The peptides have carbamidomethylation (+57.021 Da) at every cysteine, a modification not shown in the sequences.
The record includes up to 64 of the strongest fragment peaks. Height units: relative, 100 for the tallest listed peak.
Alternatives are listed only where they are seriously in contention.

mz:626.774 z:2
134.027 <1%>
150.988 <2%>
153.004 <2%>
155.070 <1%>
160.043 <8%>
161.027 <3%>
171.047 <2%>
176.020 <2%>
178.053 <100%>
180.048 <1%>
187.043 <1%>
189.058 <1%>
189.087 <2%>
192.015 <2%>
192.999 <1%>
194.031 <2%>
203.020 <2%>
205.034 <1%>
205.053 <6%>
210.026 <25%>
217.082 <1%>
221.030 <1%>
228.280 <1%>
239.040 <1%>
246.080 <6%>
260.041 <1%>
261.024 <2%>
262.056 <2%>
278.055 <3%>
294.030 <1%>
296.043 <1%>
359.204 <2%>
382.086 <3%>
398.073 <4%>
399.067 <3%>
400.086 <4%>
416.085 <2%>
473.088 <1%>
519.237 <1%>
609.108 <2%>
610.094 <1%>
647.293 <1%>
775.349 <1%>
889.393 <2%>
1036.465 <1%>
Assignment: SEFNQQCPSR (fairly confident, 90%)
Modifications: only the fixed ones; Elemental formula: C50H77N17O19S; Monoisotopic mass: 1251.5302 Da; Explained intensity: 6%; Cleavages seen: 6 of 9; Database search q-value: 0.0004
Matched peaks: 359.204 = y(3), 189.087 = a(2), 889.393 = y(7), 775.349 = y(6), 519.237 = y(4), 217.082 = b(2), 647.293 = y(5), 1036.465 = y(8)

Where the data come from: Species of origin: Temnothorax nylanderi. Enzymatic digestion was performed using trypsin. Peptides were fragmented with HCD and the spectra were recorded on Q Exactive HF.